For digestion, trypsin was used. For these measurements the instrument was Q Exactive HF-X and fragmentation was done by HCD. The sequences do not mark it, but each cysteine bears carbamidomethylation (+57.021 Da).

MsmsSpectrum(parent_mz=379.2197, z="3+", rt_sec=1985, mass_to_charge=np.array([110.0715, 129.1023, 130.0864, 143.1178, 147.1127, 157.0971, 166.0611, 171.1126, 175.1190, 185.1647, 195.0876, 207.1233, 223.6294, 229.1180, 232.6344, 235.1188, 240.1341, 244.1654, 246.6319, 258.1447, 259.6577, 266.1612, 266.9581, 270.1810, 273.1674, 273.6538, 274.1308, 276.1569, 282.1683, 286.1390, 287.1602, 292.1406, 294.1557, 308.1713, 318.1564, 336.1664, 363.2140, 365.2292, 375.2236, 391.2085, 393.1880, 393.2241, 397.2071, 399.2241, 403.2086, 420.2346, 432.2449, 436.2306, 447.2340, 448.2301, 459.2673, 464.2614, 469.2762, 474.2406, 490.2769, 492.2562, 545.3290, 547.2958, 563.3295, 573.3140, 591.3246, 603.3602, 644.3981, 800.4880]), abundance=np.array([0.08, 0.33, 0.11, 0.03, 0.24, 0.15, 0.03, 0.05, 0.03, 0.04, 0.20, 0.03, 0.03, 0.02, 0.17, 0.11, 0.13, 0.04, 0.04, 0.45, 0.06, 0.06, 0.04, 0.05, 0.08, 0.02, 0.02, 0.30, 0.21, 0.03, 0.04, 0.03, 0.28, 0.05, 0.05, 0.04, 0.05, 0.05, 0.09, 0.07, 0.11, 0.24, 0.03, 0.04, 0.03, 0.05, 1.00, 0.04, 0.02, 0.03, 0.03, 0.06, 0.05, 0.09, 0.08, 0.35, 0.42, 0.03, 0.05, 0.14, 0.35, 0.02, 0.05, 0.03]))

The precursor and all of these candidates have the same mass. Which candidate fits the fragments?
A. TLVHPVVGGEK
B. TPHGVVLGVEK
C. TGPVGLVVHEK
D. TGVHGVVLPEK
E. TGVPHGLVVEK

TPHGVVLGVEK, candidate B.

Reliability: confident
Peak annotations:
110.0715: Imm-H
129.1023: y1-H2O
130.0864: y1-NH3
147.1127: y1
157.0971: internal GV
171.1126: a2
195.0876: internal HG
207.1233: internal PH-CO
229.1180: internal VE
235.1188: internal PH
246.6319: b5++
258.1447: y2-H2O
270.1810: internal VLG
273.1674: y5++
276.1569: y2
286.1390: internal GVE
287.1602: b6-H2O++
292.1406: internal PHG
294.1557: internal HGV
308.1713: a3
318.1564: b3-H2O
336.1664: b3
375.2236: y3
391.2085: internal PHGV
393.1880: b4
393.2241: internal HGVV
399.2241: internal LGVE
432.2449: y4
464.2614: a5
469.2762: y9++
474.2406: b5-H2O
490.2769: internal PHGVV
492.2562: b5
545.3290: y5
563.3295: a6
573.3140: b6-H2O
591.3246: b6
603.3602: internal PHGVVL
644.3981: y6
800.4880: y8